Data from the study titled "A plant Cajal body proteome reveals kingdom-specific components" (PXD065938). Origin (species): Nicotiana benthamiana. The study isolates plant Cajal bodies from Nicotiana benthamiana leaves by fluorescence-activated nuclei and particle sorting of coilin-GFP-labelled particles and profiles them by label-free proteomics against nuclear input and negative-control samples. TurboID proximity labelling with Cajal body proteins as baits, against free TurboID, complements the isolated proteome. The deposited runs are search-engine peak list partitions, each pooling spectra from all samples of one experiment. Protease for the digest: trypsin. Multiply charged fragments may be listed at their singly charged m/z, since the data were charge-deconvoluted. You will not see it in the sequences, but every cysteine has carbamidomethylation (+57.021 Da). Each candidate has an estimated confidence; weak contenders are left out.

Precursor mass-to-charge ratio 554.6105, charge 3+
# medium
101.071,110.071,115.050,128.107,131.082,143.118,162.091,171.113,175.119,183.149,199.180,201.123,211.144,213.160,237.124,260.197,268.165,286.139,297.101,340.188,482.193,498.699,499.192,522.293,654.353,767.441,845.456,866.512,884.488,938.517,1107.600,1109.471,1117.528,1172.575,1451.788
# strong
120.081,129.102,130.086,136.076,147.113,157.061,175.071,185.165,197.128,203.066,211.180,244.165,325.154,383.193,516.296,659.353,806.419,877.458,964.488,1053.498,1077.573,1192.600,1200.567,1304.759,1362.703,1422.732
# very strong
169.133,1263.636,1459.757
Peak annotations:
y1 +K	147.113
y2 +I	260.197
y4 +DF	522.293
y5 +H	659.353
y6 +F	806.419
y7 +A	877.458
y8 +S	964.488
y9 +L	1077.573
y10 +D	1192.600
y11 +A	1263.636
y12 +V	1362.703
y13 +P	1459.757
b2 +SD	203.066
y1-18	129.102
y1-17	130.086
a2	175.071
VA-28 internal	143.118
PV-28 internal	169.133
VA internal	171.113
PV internal	197.128
LS internal	201.123
PVA internal	268.165
VAD internal	286.139
DPVA internal	383.193
immonium H	110.071
immonium F	120.081
Possible peptides:
- SDPVADLSAFHDFIK (confidence 0.99)
Elemental formula: C76H112N18O24; Precursor error: -0.0 ppm; Matched intensity: 61%; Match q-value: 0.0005; Observed mass: 1660.810 Da; Stretches of unproven order: S1-D2, D12-F13